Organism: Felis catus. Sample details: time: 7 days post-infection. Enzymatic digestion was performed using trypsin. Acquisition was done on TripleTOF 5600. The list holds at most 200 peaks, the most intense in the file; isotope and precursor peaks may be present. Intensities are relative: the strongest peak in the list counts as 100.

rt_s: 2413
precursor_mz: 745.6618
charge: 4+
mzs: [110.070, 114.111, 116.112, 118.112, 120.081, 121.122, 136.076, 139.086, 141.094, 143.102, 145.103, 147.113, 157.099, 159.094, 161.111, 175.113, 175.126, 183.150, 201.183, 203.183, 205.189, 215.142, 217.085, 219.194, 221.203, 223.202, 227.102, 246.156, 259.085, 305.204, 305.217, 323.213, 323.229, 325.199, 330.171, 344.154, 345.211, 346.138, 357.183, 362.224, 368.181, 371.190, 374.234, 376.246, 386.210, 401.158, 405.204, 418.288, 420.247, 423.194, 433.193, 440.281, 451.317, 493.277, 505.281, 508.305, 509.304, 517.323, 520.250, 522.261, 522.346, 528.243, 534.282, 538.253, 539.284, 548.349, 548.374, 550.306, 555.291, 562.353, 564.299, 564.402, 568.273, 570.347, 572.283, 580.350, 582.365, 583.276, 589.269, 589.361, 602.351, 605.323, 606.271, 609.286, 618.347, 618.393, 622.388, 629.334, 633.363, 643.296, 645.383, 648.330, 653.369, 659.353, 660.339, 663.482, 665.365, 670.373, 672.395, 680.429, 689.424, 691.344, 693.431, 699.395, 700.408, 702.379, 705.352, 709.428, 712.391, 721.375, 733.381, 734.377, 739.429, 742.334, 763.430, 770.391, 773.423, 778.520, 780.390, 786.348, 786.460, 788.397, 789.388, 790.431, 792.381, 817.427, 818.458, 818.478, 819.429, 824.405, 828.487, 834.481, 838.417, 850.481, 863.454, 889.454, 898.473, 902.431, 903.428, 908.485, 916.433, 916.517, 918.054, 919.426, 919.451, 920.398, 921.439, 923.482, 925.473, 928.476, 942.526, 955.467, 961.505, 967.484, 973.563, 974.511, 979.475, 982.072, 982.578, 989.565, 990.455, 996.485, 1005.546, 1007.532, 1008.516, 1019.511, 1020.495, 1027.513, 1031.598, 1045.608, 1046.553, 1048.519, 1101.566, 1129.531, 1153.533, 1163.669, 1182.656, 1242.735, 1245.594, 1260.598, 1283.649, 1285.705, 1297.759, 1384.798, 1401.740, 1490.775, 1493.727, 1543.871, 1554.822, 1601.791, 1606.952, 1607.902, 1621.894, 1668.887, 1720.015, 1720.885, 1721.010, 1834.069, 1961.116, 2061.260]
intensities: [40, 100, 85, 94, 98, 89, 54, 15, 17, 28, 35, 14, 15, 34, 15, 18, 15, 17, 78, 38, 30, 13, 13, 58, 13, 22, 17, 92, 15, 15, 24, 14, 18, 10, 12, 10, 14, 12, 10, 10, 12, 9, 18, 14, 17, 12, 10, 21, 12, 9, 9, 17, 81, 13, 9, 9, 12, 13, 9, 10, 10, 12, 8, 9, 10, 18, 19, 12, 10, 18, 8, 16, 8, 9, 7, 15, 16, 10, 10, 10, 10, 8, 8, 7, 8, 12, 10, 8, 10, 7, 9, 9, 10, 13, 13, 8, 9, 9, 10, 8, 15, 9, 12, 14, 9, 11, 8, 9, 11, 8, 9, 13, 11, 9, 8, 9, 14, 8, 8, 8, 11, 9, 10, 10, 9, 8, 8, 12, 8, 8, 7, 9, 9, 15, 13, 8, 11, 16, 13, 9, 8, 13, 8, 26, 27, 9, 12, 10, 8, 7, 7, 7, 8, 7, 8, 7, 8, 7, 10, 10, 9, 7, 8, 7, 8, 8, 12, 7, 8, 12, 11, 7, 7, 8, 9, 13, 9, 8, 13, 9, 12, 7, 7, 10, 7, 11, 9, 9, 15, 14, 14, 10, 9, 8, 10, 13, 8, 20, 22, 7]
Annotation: 114.111 -> reporter ion, 118.112 -> reporter ion, 246.156 -> y2, 121.122 -> reporter ion, 116.112 -> reporter ion, 919.426 -> y8, 1834.069 -> b10, 689.424 -> b3, 345.211 -> b3 2+, 1606.952 -> b8, 659.353 -> y6, 1045.608 -> b6, 330.171 -> y6 2+, 818.478 -> b4, 344.154 -> y3-NH3, 672.395 -> b3-NH3, 1720.015 -> b9, 788.397 -> y7, 1260.598 -> y11, 770.391 -> y7-H2O, 1129.531 -> y10-NH3, 1721.010 -> b9 isotope
Candidates:
1. [iTRAQ8plex]-RIDEINK[iTRAQ8plex]ELNQVMEQLGDAR (confidence 90%)
Intensity explained: 22%
Cleavages seen: 10 of 19
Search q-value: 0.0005
Taxon: Felis catus
Neutral mass: 2978.618 Da
Order not shown by the fragments: R1-D3, I5-N6, K7-E8, Q11-V12, Q15-D18, A19-R20